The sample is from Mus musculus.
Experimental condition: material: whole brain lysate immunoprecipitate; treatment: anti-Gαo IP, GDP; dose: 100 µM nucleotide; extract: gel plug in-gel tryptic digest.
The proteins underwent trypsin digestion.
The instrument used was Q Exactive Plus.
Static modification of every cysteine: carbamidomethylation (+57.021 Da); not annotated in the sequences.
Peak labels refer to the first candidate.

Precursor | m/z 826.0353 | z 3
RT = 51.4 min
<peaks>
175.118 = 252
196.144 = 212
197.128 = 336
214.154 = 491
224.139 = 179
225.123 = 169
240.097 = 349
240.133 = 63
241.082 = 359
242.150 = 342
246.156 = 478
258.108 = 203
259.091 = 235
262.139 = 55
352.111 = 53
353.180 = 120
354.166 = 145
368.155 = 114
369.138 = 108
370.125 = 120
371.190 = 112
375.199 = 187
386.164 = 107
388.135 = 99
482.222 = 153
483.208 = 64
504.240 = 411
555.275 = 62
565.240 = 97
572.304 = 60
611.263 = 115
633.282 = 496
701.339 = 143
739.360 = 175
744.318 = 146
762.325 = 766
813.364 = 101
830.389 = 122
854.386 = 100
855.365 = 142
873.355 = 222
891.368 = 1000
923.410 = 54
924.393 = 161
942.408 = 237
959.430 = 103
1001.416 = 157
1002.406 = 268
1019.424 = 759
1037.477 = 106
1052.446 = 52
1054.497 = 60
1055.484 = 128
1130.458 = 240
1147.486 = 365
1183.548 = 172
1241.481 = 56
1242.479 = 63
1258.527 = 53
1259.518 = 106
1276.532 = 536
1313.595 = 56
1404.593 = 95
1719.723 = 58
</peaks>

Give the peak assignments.
175.118 → y1 +R
246.156 → y2 +A
375.199 → y3 +E
504.240 → y4 +E
633.282 → y5 +E
762.325 → y6 +E
891.368 → y7 +E
1019.424 → y8 +Q
1147.486 → y9 +Q
1276.532 → y10 +E
1404.593 → y11 +Q
1719.723 → y14 +N(+0.98)SL
242.150 → b2 +QL
371.190 → b3 +E
959.430 → b8
744.318 → y6-H2O
873.355 → y7-H2O
1001.416 → y8-H2O
1002.406 → y8-NH3
1130.458 → y9-NH3
565.240 → y9-H2O²⁺
1258.527 → y10-H2O
224.139 → b2-H2O
225.123 → b2-NH3
353.180 → b3-H2O
354.166 → b3-NH3
482.222 → b4-H2O
483.208 → b4-NH3
611.263 → b5-H2O
739.360 → b6-H2O
854.386 → b7-H2O
855.365 → b7-NH3
942.408 → b8-NH3
1054.497 → b9-H2O
1055.484 → b9-NH3
1183.548 → b10-NH3
214.154 → a2
240.097 → int. QE-H2O
241.082 → int. EE-H2O
258.108 → int. QE
259.091 → int. EE
368.155 → int. QEQ-H2O
370.125 → int. EEE-H2O
386.164 → int. QEQ
388.135 → int. EEE

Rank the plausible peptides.
* QLEEEKN(+0.98)SLQEQQEEEEEAR [high]